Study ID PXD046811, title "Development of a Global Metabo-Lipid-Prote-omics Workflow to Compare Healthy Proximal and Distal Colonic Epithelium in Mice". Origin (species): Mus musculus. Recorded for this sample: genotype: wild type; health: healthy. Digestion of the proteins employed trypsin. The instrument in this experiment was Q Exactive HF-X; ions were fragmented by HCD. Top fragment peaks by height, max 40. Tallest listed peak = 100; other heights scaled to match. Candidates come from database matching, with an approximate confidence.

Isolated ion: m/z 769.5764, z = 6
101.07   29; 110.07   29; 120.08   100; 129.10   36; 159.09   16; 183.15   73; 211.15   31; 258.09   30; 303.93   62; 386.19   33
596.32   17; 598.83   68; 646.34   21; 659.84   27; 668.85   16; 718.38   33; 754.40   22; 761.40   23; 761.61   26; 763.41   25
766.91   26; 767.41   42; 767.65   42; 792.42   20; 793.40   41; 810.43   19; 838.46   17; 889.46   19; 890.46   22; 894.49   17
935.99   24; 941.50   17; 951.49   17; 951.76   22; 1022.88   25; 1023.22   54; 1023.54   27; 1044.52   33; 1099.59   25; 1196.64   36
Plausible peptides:
1. QANLVHFPPGFQPIPC[+57.0215]KPLFFDLALNHVAFPPLEDKLEQK	60%
2. other	40%
Assigned peaks: a1 = 101.07; imm(H) = 110.07; imm(F) = 120.08; y1-18 = 129.10; int(PI-28) = 183.15; int(PI) = 211.15; int(PC[+57.0215]) = 258.09; int(PC[+57.0215]K) = 386.19; int(PIPC[+57.0215]K) = 596.32; y10(2+) = 598.83; b6-17 = 646.34; b12-18(2+) = 659.84; b12(2+) = 668.85; b7-18 = 792.42; b7-17 = 793.40; b7 = 810.43; y7 = 889.46; b8-17 = 890.46; y23(3+) = 894.49; y26(3+) = 1022.88; b10-17 = 1044.52; y9 = 1099.59; y10 = 1196.64